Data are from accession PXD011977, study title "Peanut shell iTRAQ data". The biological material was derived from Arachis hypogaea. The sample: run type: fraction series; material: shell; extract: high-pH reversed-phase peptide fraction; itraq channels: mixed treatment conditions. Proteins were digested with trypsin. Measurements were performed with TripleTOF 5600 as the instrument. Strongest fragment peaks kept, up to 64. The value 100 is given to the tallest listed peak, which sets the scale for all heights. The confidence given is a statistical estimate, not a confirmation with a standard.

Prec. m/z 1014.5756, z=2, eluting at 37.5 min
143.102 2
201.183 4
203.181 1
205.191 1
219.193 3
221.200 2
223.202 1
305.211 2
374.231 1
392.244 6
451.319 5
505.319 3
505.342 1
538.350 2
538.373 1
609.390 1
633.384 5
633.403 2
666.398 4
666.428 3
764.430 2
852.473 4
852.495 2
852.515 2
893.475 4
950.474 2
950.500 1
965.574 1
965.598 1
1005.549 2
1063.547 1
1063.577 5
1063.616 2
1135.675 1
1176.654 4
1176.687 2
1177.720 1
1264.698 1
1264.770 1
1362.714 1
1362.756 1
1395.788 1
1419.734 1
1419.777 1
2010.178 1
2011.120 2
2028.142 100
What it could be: {"(itraq8)-SIQMEGLLWGASK(itraq8)": "99%"}
Modified residues: an iTRAQ 8-plex tag on the N-terminus and an iTRAQ 8-plex tag on K13
Chemical formula: C77[13C]14H150N22[15N]2O25S
Calculated monoisotopic mass: 2027.1335 Da
Error: +1.5 ppm
Protein match: Translation elongation factor EF1B beta/delta subunit guanine nucleotide exchange domain-containing protein (Ahy_B03g068326, A0A445A9D0)
Protein's organism: Arachis hypogaea
Precursor neutral mass: 2027.137 Da
Order not fixed by the main ion series: I2-Q3
Fragment matches: 305.21: whole tag, 392.24: b1, 451.32: y1, 538.35: y2, 609.39: y3, 633.38: b3, 666.40: y4, 764.43: b4, 852.50: y5, 893.48: b5, 950.50: b6, 965.57: y6, 1005.55: parent-H2O²⁺, 1063.58: b7, 1135.68: y8, 1176.65: b8, 1264.70: y9, 1362.76: b9, 1395.79: y10, 1419.78: b10, 2028.14: parent